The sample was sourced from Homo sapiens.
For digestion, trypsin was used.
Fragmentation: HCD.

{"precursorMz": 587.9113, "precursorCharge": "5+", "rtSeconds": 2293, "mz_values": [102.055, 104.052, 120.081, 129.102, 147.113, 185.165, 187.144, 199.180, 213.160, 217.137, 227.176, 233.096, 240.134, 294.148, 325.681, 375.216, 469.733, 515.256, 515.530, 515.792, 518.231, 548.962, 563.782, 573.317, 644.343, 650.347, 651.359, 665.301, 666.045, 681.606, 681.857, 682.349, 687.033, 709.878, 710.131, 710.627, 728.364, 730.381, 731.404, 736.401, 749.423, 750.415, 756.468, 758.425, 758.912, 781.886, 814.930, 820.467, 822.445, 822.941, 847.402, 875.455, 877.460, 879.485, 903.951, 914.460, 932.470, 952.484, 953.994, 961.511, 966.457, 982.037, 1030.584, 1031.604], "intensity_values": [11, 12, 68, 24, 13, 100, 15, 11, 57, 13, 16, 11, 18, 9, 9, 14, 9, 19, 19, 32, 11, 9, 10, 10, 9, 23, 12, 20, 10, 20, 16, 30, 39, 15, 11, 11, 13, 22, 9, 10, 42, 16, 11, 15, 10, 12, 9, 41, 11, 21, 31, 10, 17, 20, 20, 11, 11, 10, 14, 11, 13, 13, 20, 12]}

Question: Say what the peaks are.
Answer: 147.113 = y1, 294.148 = y2, 650.347 = y5, 325.681 = y5 2+, 749.423 = y6, 375.216 = y6 2+, 820.467 = y7, 1030.584 = y9, 573.317 = y10 2+, 758.425 = y13 2+, 822.941 = y14 2+, 548.962 = y14 3+, 879.485 = y15 2+, 687.033 = y18 3+, 213.160 = b2, 730.381 = b6, 877.460 = b7, 129.102 = y1-H2O, 731.404 = y6-H2O, 756.468 = y7-CH4SO, 185.165 = a2, 518.231 = int(MEKE), 102.055 = immonium E, 104.052 = immonium M, 120.081 = immonium F

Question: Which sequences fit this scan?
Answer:
  VLMEKEFPGFLENQKDPLAVDKIM(ox)K	almost certain

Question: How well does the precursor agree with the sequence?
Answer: Error -1.1 ppm vs. calculated m/z 587.9120.

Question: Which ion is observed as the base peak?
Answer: The ion at m/z 185.165 is a2, corresponding to the first 2 residues (VL), charge 1+, minus CO.